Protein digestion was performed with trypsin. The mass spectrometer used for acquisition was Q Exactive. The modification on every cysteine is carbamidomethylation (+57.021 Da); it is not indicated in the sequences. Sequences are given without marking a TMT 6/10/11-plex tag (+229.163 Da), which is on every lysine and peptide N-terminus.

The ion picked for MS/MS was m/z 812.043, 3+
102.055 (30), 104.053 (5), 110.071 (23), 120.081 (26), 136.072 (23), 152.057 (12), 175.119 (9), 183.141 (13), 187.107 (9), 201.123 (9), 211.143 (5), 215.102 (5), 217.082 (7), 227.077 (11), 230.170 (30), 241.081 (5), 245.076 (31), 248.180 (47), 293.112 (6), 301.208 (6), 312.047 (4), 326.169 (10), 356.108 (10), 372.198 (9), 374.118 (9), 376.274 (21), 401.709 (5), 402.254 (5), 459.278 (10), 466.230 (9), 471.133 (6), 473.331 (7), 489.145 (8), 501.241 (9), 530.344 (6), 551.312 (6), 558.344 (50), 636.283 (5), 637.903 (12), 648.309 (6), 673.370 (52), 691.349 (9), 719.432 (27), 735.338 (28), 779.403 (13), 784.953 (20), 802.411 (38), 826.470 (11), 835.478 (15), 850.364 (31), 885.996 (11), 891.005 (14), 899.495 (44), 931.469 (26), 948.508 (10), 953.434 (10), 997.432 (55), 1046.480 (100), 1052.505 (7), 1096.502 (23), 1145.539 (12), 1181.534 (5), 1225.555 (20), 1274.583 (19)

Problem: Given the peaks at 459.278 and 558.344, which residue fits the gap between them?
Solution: Taking the difference yields 99.066, in agreement with valine (V), residue mass 99.068.

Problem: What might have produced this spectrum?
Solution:
1) ATGVDEEDVEVFDSFENM(+15.99)R [fairly high]

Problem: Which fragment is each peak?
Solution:
- b8, 1046.480
- y8-CH4SO, 997.432
- b5, 673.370
- b4, 558.344
- b6, 802.411
- y7-CH4SO, 850.364
- cleaved tag, 230.170
- immonium E, 102.055
- y6-CH4SO, 735.338
- b7, 931.469
- immonium F, 120.081
- y9-CH4SO, 1096.502
- y10-CH4SO, 1225.555
- b10, 1274.583
- b9, 1145.539
- DEE-H2O internal, 356.108
- b3, 459.278
- y3-CH4SO, 372.198
- y1, 175.119
- DEE internal, 374.118
- y4-CH4SO, 501.241
- DEED internal, 489.145
- b1, 301.208
- y5-CH4SO, 648.309
- b2, 402.254
- immonium M, 104.053

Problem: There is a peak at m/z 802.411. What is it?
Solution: At m/z 802.411 the ion is b6, which denotes the first 6 residues (ATGVDE), charge 1+.